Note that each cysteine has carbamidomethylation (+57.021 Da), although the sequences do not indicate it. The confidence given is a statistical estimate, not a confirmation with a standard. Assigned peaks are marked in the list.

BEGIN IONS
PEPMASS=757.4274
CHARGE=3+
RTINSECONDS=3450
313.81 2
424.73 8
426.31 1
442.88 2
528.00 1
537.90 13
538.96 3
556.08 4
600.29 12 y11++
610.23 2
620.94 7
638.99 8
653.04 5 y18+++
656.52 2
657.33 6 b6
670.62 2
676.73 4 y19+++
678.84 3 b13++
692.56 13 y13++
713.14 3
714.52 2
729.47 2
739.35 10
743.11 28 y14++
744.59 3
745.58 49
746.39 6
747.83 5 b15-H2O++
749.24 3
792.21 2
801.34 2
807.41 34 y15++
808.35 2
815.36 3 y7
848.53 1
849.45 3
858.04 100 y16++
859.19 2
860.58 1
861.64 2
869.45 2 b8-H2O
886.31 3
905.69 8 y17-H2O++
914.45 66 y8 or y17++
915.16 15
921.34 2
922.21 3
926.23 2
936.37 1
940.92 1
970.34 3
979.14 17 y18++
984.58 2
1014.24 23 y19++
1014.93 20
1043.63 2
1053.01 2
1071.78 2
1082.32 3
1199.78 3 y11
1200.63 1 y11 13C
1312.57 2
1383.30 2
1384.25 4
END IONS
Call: ELAELTETALGEVVGILTQKR
ID confidence: high
Modified residues: none
Chemical formula: C99H172N26O34
Calculated monoisotopic mass: 2269.2529 Da
Mass error: +3.3 ppm
Intensity explained: 61%
Bonds covered: 9 of 20
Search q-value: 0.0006
Protein match: GTPase HflX (hflX, A0A2T5IKH8)
Position in protein: 28-48
Protein's organism: Trichococcus patagoniensis
Observed mass: 2269.260 Da

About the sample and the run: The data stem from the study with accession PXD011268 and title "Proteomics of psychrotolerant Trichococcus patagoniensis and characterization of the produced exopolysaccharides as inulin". Material from Trichococcus patagoniensis was analysed. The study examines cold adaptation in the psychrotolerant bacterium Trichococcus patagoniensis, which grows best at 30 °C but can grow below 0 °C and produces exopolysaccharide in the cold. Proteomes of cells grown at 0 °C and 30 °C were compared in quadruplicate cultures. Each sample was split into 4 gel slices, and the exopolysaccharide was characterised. The proteins had been digested by trypsin. Peptides were fragmented with CID and the spectra were recorded on LTQ Orbitrap. Expect fragment mass errors of up to 0.5 m/z.